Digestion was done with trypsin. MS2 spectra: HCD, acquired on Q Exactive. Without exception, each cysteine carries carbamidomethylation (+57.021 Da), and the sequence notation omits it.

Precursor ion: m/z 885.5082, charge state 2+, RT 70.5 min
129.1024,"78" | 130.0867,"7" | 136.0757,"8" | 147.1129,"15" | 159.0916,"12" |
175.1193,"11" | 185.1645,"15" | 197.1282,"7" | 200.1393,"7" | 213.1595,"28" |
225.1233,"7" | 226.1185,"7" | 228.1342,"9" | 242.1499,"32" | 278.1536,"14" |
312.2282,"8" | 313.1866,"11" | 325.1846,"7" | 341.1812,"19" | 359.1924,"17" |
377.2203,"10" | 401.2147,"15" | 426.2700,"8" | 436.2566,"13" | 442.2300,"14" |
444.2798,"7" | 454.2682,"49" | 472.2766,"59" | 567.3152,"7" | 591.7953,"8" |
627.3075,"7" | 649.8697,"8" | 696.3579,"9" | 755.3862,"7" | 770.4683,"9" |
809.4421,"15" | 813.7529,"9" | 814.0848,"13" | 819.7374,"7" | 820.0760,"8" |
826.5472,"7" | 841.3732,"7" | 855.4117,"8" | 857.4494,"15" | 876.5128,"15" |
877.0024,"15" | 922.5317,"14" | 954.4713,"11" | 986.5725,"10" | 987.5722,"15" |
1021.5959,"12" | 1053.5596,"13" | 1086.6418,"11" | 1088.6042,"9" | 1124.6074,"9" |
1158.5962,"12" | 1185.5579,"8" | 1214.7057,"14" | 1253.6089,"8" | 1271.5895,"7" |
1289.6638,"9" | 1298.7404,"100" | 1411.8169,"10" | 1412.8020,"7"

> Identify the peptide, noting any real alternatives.
ETKLPLNEIELLVMK
Reliability: almost certain

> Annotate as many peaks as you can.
{"129.10": "y1-H2O", "130.09": "y1-NH3", "147.11": "y1", "278.15": "y2", "325.18": "int. PLN", "341.18": "b3-H2O", "359.19": "b3", "377.22": "y3", "444.28": "a4", "454.27": "b4-H2O", "472.28": "b4", "567.32": "int. PLNEI", "649.87": "y11²⁺", "696.36": "int. PLNEIE", "770.47": "y13²⁺", "877.00": "prec-NH3²⁺", "1088.60": "y9", "1298.74": "y11", "1411.82": "y12"}

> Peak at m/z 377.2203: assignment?
m/z 377.2203: y3, the last 3 residues (VMK), charge 1+.

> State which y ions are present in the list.
y1, y2, y3, y9, y11, y12 and y13.

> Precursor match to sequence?
With a calculated m/z of 885.5077, the error comes to +0.6 ppm.

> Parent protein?
26S proteasome non-ATPase regulatory subunit 13 (PSYICH_LOCUS3380, A0A9P0GA17), residues 308 to 322.